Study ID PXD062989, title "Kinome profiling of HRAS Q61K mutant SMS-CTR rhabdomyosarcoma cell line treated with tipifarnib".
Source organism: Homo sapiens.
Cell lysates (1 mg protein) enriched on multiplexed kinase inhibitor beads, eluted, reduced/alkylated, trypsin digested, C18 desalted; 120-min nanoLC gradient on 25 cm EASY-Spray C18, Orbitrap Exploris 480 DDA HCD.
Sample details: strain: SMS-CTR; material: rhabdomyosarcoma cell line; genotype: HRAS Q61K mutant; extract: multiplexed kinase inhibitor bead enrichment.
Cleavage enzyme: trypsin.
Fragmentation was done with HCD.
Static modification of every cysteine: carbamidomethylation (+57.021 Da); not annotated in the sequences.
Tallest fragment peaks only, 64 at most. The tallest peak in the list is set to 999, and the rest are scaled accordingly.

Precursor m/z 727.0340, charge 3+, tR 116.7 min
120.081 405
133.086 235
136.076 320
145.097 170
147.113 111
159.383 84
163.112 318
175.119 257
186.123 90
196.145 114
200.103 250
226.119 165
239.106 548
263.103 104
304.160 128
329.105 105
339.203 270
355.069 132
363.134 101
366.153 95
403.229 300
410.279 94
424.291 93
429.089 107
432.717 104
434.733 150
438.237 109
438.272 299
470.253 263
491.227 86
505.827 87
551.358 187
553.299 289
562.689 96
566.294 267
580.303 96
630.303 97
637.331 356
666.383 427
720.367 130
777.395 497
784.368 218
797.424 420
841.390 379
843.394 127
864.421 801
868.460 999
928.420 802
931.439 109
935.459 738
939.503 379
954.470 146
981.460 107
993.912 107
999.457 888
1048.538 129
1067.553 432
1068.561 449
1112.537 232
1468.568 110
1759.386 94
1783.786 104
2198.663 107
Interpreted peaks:
175.119 → y1
304.160 → y2
403.229 → y3
566.294 → y4
637.331 → y5
784.368 → y6
841.390 → y7
928.420 → y8
999.457 → y9
1112.537 → y10
339.203 → b3
551.358 → b5
666.383 → b6
797.424 → b7
868.460 → b8
939.503 → b9
1067.553 → b10
720.367 → y6-CH4SO
777.395 → y7-CH4SO
864.421 → y8-CH4SO
935.459 → y9-CH4SO
491.227 → y9-H2O++
1048.538 → y10-CH4SO
200.103 → int(AQ)
226.119 → int(PQ)
363.134 → int(ASGM[+15.9949])
438.272 → int(PQLV)
553.299 → int(PQLVD)
136.076 → imm Y
1068.561 → b10 isotope
Best candidate: LPQLVDMAAQIASGM[+15.9949]AYVER 0.95
Formula: C94H155N25O30S2 | Theoretical neutral mass: 2178.0813 Da | Mass error: -0.5 ppm | Bonds covered: 16 of 19 | Neutral mass: 2178.080 Da